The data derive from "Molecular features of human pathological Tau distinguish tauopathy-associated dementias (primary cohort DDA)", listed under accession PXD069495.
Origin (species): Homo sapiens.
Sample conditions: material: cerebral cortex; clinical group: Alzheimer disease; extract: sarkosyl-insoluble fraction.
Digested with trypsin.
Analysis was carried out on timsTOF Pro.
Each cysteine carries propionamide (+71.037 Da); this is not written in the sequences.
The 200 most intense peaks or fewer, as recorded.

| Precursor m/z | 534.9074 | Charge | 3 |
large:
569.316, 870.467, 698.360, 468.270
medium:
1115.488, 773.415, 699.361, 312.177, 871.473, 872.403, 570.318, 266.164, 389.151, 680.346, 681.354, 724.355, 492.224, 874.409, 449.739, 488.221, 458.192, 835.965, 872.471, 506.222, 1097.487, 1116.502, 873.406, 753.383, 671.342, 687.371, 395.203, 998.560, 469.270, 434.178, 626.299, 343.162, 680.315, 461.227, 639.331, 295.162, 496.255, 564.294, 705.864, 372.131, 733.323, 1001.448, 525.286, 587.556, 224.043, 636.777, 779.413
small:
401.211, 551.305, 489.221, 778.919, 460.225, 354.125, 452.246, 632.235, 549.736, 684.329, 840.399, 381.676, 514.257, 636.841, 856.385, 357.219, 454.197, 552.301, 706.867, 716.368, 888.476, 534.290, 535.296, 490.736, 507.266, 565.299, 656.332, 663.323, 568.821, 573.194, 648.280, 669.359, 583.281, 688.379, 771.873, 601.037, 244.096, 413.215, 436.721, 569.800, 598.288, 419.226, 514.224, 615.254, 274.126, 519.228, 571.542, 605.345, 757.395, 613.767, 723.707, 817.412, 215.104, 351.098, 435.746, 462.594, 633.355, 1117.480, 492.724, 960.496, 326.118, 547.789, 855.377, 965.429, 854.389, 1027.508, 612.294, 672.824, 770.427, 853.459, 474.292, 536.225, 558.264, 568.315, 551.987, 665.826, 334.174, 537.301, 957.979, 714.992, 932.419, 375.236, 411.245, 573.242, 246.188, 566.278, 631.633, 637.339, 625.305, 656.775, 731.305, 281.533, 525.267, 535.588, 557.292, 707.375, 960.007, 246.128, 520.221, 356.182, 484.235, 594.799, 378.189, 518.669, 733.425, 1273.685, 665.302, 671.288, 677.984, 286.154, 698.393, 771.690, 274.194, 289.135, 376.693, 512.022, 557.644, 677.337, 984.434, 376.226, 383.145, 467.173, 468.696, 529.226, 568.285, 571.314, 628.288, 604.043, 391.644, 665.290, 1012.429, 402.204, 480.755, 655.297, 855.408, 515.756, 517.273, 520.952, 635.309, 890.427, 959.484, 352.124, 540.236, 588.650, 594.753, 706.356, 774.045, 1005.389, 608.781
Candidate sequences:
1. CVDVNECETGVHR 0.99
Modified residues: only the fixed ones; Elemental formula: C63H103N21O24S2; Calculated monoisotopic mass: 1601.6926 Da; Bond coverage: 10 of 12; Protein: Fibulin-2 (FBLN2, P98095); Residues: 856-868
Ion assignments:
246.13: a2
274.13: b2
312.18: y2
343.16: VNE internal
389.15: b3
395.20: TGVH internal
411.25: y3
458.19: DVNE internal
460.23: a4
468.27: y4
469.27: y4 isotope
488.22: b4
489.22: b4 isotope
492.22: y8-H2O++
492.72: y8-H2O++ isotope
529.23: prec-NH3+++
549.74: y9-NH3++
551.31: y5-H2O
552.30: y5-NH3
569.32: y5
570.32: y5 isotope
656.78: y11-NH3++
665.30: y11++
680.35: y6-H2O
681.35: y6-H2O isotope
698.36: y6
699.36: y6 isotope
731.31: b6
854.39: y7-H2O
855.38: y7-NH3
872.40: y7
873.41: y7 isotope
984.43: y8-NH3
1001.45: y8
1097.49: y9-H2O
1115.49: y9